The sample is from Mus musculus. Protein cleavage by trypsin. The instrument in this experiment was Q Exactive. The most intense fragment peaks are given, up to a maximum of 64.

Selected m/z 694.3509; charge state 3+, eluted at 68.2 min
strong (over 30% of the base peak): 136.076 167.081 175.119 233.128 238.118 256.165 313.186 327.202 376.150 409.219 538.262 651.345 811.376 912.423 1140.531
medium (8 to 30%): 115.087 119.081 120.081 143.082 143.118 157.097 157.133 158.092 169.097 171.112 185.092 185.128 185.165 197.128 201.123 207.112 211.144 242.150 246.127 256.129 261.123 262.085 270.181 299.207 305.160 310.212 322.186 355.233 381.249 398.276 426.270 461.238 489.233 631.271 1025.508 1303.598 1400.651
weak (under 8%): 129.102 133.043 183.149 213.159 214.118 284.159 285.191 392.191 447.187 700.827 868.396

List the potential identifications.
AAIAVPSAPYDITC(cam)LESFR, probability 0.99

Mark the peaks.
a2+ (115.087), F immonium (120.081), C(cam) immonium (133.043), Y immonium (136.076), b2+ (143.082), internal-AV-CO (143.118), internal-PS-CO (157.097), internal-AI-CO (157.133), y1-NH3+ (158.092), internal-PS-H2O (167.081), internal-AP (169.097), internal-AV (171.112), y1+ (175.119), internal-PS (185.092), internal-AI (185.128), internal-VP (197.128), internal-PSA-H2O (238.118), internal-PSA (256.129), b3+ (256.165), y4-NH3++ (261.123), internal-TC(cam) (262.085), internal-VPS (284.159), a4+ (299.207), y2-NH3+ (305.160), y2+ (322.186), b4+ (327.202), internal-AIAV (355.233), internal-PYD (376.150), internal-IAVP (381.249), y3-NH3+ (392.191), a5+ (398.276), y3+ (409.219), b5+ (426.270), internal-APYD (447.187), internal-PYDI (489.233), y4+ (538.262), internal-PSAPYD (631.271), y5+ (651.345), y11++ (700.827), y6+ (811.376), y7+ (912.423), y8+ (1025.508), y9+ (1140.531), y10+ (1303.598), y11+ (1400.651)

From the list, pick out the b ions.
b2, b3, b4 and b5.

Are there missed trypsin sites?
Missed sites: 0.

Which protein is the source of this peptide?
Isoform 2 of Myomesin-1 (Myom1, Q62234-2), residues 813 to 831 (other genes whose proteins hold it: 1).

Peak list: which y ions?
y1, y2, y3, y4, y5, y6, y7, y8, y9, y10 and y11.